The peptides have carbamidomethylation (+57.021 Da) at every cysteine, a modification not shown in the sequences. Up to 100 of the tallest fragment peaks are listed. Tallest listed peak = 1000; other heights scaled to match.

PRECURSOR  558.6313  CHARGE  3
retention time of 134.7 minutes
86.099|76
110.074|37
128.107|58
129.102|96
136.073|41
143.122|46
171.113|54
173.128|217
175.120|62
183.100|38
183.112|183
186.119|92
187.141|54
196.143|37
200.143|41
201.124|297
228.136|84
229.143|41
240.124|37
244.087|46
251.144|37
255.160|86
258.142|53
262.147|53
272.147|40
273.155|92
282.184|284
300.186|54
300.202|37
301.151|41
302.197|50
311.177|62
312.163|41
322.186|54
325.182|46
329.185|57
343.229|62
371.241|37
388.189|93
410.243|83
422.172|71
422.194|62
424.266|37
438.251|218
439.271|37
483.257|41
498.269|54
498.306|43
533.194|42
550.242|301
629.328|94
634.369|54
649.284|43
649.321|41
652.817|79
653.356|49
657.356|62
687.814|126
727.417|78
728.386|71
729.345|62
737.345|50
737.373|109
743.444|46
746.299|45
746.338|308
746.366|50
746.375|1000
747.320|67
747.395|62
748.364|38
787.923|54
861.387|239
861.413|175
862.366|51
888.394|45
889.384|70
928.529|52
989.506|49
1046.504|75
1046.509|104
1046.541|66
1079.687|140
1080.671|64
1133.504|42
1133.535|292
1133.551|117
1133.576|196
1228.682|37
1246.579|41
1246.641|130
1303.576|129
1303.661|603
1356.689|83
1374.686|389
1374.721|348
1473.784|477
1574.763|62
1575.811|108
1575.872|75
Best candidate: VTVAGLSGKDPVQCSR (99%)
Error: +9.2 ppm
Bonds covered: 15 of 15
Neutral mass: 1672.872 Da
Order not fixed by the main ion series: none
Fragment assignments:
immonium L/I: 86.099
VA-CO internal: 143.122
VA internal: 171.113
a2: 173.128
y1: 175.120
b2-H2O: 183.112
VQ-CO internal: 200.143
b2: 201.124
VQ internal: 228.136
GLS internal: 258.142
y2: 262.147
SGK internal: 273.155
b3-H2O: 282.184
b3: 300.186
GKD internal: 301.151
TVAG internal: 329.185
b4: 371.241
SGKD internal: 388.189
b5-H2O: 410.243
y3: 422.172
y7-H2O(2+): 422.194
y4-NH3: 533.194
y4: 550.242
y5: 649.321
y14-H2O(2+): 728.386
y6-NH3: 729.345
y14(2+): 737.373
y6: 746.366
y15(2+): 787.923
y7: 861.387
b10: 928.529
y8: 989.506
y9: 1046.504
y10: 1133.535
y11: 1246.641
y12: 1303.661
y13-H2O: 1356.689
y13: 1374.686
y14: 1473.784
y15: 1574.763

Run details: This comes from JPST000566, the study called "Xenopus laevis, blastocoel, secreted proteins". The biological material was derived from Xenopus laevis. The digest was prepared with trypsin.